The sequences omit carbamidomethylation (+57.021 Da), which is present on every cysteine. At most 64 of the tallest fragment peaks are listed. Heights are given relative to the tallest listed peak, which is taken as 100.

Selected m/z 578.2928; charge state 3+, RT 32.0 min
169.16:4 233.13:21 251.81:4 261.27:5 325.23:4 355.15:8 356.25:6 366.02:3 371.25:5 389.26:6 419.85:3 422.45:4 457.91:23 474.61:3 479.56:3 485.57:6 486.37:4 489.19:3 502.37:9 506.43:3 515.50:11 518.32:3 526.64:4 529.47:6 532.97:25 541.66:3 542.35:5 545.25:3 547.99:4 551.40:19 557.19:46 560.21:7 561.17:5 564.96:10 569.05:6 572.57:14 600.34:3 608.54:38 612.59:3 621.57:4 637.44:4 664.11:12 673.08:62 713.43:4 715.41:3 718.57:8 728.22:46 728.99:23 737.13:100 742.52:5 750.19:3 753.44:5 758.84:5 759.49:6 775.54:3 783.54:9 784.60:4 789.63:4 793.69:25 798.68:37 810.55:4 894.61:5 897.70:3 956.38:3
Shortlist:
* M[+15.9949]LQESVDALLDNGRR (almost certain)
PTMs: oxidation on M1
Theoretical neutral mass: 1731.8574 Da
Backbone bonds with an ion: 8 of 14
Observed mass: 1731.857 Da
Order taken from the database: L9-R15
Annotated peaks:
737.13	y13²⁺
673.08	y12²⁺
608.54	y11²⁺
793.69	y14²⁺
457.91	y8²⁺
233.13	a2
572.57	precursor-H2O³⁺
664.11	y12-H2O²⁺ or b12-H2O²⁺
515.50	y9²⁺
564.96	y10²⁺
502.37	y4 or b9²⁺
389.26	b3
261.27	b2
422.45	y7²⁺
518.32	b4

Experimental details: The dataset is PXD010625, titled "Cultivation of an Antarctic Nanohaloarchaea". Proteins were digested with trypsin. The instrument used was Orbitrap Fusion Lumos. The fragment scans are low resolution (about ±0.5 m/z).